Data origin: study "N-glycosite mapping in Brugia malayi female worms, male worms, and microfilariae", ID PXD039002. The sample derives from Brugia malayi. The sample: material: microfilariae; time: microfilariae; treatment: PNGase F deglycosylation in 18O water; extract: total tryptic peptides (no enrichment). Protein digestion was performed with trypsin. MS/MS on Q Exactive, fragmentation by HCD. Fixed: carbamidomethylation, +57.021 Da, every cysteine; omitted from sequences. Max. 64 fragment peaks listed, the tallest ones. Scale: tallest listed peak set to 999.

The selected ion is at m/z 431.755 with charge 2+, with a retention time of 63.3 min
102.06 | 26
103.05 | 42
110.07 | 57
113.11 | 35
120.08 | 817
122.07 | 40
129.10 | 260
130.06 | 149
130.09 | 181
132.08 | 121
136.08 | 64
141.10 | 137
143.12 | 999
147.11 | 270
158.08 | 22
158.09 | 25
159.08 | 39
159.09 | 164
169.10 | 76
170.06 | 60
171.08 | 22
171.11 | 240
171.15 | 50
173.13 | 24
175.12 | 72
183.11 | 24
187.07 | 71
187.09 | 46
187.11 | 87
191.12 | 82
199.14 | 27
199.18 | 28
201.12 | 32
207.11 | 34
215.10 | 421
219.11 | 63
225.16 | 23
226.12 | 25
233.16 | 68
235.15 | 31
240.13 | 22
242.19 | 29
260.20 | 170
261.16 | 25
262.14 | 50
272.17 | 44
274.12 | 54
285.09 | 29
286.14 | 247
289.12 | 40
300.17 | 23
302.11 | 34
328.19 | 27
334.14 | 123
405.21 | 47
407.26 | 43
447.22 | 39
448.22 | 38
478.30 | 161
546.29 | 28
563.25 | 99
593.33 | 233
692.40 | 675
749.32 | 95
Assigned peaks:
y1 +K	147.11
y2 +L	260.20
y3 +F	407.26
y4 +A	478.30
y5 +D	593.33
y6 +V	692.40
b2 +AV	171.11
y1-H2O	129.10
y1-NH3	130.09
a2	143.12
a3	242.19
int DA-CO	159.08
int VV-CO	171.15
int DA	187.07
int VD-CO	187.11
int AF-CO	191.12
int VV	199.14
int VD	215.10
int AF	219.11
int FL-CO	233.16
int FL	261.16
int VDA	286.14
int DAF	334.14
int DAFL	447.22
F immonium	120.08
Candidate: AVVDAFLK
Conf.: 99%
Competing matches: none
Monoisotopic mass: 861.4960 Da
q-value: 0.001
Organism: Brugia malayi
Precursor neutral mass: 861.495 Da
Stretches of unproven order: A1-V2